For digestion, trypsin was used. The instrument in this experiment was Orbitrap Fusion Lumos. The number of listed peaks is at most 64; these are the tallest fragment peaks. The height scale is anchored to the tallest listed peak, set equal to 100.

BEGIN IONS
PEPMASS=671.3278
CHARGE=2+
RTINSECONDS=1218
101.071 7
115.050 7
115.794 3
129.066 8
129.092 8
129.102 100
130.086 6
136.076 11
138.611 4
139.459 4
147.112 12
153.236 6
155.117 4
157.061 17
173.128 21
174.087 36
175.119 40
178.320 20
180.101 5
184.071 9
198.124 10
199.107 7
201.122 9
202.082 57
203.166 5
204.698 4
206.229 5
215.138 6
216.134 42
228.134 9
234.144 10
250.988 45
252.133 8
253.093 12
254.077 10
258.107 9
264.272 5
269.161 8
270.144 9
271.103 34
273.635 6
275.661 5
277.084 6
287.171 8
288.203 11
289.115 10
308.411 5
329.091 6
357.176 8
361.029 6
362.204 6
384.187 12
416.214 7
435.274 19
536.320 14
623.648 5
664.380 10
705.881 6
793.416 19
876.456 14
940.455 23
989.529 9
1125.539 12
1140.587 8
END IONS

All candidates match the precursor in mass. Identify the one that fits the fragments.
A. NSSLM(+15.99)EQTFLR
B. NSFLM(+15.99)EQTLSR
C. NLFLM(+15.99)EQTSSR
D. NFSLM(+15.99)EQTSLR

Answer: A (NSSLM(+15.99)EQTFLR). The number of matched b and y ions is 10 for A, 3 for B, 2 for C and 2 for D.

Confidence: 0.99
Annotation:
101.071	imm Q
174.087	a2+
175.119	y1+
184.071	b2-H2O+
202.082	b2+
271.103	b3-H2O+
288.203	y2+
289.115	b3+
384.187	b4-H2O+
435.274	y3+
536.320	y4+
664.380	y5+
793.416	y6+
876.456	y7-CH4SO+
940.455	y7+
1140.587	y9+
Apparently also in the isolation window: SKAEAESLYQSK, 2+, precursor 670.84. Ions: y1+ 147.112, b2+ 216.134, y2+ 234.144, b3+ 287.171, y3+ 362.204, b4+ 416.214, y10+ 1125.539